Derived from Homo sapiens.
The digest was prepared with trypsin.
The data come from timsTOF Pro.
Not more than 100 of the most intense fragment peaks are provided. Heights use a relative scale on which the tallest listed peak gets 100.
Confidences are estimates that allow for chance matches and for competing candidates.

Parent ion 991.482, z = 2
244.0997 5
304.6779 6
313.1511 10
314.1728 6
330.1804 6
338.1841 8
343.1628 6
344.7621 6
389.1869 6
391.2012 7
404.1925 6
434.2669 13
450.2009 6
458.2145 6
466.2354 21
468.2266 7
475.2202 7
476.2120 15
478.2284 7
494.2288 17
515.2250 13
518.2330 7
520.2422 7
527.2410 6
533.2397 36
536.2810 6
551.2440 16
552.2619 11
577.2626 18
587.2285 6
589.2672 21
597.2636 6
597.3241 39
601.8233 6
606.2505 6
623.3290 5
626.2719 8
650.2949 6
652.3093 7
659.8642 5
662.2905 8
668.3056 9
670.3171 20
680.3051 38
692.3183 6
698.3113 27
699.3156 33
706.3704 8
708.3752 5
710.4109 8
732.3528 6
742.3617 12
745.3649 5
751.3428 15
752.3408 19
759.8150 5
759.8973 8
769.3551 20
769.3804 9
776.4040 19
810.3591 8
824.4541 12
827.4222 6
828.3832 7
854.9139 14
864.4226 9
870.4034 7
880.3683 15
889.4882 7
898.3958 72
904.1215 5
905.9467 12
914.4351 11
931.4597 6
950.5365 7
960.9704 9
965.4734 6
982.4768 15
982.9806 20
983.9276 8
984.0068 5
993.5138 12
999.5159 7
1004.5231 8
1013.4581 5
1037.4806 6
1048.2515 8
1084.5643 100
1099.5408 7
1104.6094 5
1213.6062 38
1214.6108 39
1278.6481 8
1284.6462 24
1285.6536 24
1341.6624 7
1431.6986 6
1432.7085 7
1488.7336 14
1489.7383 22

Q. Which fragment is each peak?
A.
y4: 434.2669
y5 +Y: 597.3241
y6 +L: 710.4109
y7 +N: 824.4541
y9 +PY: 1084.5643
y10 +E: 1213.6062
y11 +A: 1284.6462
y12 +F: 1431.6986
y13 +G: 1488.7336
y15++ +GY: 854.9139
b5: 494.2288
b6 +G: 551.2440
b7 +F: 698.3113
b8 +A: 769.3551
b9 +E: 898.3958
b4-H2O: 313.1511
b5-H2O: 476.2120
b6-H2O: 533.2397
b7-H2O: 680.3051
b8-H2O: 751.3428
b9-H2O: 880.3683
a7: 670.3171
a9: 870.4034
precursor-H2O++: 982.4768
precursor-NH3++: 982.9806
internal NLYS: 478.2284
y10 13C: 1214.6108
y11 13C: 1285.6536
y12 13C: 1432.7085
y13 13C: 1489.7383

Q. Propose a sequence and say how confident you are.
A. TATGYGFAEPYNLYSSLK
Confidence: 0.99
Alternative assignments: nothing close

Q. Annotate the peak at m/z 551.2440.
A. m/z 551.2440 = b6; the first 6 residues (TATGYG), charge 1+.